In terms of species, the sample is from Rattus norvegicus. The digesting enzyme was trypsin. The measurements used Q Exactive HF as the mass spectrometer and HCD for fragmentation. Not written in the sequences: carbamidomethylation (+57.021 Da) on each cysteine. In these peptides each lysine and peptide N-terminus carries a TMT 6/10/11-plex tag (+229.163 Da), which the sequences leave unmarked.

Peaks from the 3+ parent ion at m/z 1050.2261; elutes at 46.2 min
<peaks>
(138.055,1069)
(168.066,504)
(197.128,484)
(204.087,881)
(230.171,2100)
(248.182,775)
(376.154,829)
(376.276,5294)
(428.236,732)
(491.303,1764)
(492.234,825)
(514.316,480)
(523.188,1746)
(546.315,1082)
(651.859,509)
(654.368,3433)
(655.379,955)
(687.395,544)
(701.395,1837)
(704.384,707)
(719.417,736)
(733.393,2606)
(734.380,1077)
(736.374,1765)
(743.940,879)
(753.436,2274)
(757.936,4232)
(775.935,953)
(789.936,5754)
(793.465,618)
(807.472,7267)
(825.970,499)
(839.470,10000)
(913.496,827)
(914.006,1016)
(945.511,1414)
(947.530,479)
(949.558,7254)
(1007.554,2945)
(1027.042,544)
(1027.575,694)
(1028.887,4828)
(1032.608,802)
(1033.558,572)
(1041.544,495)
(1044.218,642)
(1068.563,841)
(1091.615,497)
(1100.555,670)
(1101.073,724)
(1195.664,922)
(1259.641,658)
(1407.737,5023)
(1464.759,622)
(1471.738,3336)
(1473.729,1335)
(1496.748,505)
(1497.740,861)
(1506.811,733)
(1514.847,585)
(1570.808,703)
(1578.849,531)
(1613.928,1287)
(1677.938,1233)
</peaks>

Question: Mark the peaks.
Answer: 376.276 y1; 491.303 y2; 654.368 y3; 753.436 y4; 949.558 y6; 1471.738 y10; 736.374 y10^2; 1570.808 y11; 492.234 b2; 1091.615 b5; 546.315 b5^2; 651.859 b7^2; 733.393 b8^2; 789.936 b9^2; 1677.938 b10; 839.470 b10^2; 945.511 b12^2; 1027.042 b13^2; 1100.555 b14^2; 1195.664 y8-CH4SO; 1407.737 y10-CH4SO; 1506.811 y11-CH4SO; 428.236 b2-CH4SO; 1613.928 b10-CH4SO; 1028.887 precursor-CH4SO^3; 1044.218 precursor-H2O^3; 197.128 int VP; 376.154 int PDY; 523.188 int PDYM(ox); 230.171 tag ion

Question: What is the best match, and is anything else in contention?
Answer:
* M(ox)DLEKPNYIVPDYM(ox)PVVYDK (confident, 99%)

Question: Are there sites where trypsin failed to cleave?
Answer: Missed sites: 0.

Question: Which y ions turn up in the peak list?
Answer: y1, y2, y3, y4, y6, y10 and y11.

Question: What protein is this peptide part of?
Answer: Cytoplasmic dynein 1 heavy chain 1 (Dync1h1, P38650), residues 3111 to 3130 (not unique: other genes encoding it, 1).